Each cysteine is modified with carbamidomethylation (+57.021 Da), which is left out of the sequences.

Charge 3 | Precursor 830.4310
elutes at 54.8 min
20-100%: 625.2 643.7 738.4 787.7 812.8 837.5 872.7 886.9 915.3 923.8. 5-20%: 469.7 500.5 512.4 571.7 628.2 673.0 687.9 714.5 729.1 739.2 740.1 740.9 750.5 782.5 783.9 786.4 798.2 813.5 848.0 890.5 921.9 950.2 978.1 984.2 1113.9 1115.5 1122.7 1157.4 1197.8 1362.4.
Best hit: ELAEQLYQTASQLVSNAPEEIR [0.90]
Molecular formula: C107H173N29O39
Theoretical neutral mass: 2488.2445 Da
Explained intensity: 35%
Species: Trichococcus patagoniensis
Observed mass: 2488.271 Da
Residues whose order the peaks leave open: E1-L13, S15-N16, P18-R22
Fragment assignments:
y5	643.7
b12-H2O^2+	673.0
y6	714.5
b13^2+	738.4
b14^2+	787.7
b17-H2O^2+ or y8	915.3
b17^2+	923.8

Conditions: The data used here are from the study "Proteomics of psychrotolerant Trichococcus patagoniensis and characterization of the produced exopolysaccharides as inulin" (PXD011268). In terms of species, the sample is from Trichococcus patagoniensis. Sample details: strain: DSM 18806T; material: cells; treatment: growth at 0 °C; extract: French press lysate, in-gel tryptic digest; fraction: gel slice b. Digestion was done with trypsin. Tandem mass spectra were obtained on LTQ Orbitrap by means of CID fragmentation. Expect fragment mass errors of up to 0.5 m/z.